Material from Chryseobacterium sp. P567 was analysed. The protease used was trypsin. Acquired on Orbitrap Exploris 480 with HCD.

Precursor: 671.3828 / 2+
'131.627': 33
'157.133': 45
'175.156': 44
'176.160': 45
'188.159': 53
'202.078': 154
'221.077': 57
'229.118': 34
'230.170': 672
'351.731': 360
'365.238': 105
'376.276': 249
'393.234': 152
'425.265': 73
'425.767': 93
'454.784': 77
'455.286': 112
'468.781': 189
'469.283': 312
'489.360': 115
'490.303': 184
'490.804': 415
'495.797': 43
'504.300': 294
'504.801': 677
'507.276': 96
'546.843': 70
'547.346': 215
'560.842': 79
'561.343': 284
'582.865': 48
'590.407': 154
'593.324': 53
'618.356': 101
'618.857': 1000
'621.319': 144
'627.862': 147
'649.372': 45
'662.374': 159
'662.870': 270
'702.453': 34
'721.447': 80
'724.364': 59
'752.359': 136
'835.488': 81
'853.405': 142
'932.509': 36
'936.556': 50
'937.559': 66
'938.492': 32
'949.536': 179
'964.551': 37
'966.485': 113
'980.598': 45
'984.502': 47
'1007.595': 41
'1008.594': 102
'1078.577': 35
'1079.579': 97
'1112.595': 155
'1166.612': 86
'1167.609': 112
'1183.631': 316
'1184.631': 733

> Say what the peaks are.
230.170 is cleaved tag, 365.238 is a1+, 376.276 is y1+, 393.234 is b1+, 489.360 is y2+, 507.276 is b2+, 590.407 is y3+, 593.324 is a3+, 621.319 is b3+, 662.374 is parent-H2O++, 662.870 is parent-NH3++, 721.447 is y4+, 724.364 is a4+, 752.359 is b4+, 835.488 is y5+, 853.405 is b5+, 932.509 is y6-NH3+, 938.492 is a6+, 949.536 is y6+, 966.485 is b6+

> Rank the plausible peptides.
(tmt)-YNNMTLK(tmt) (very high)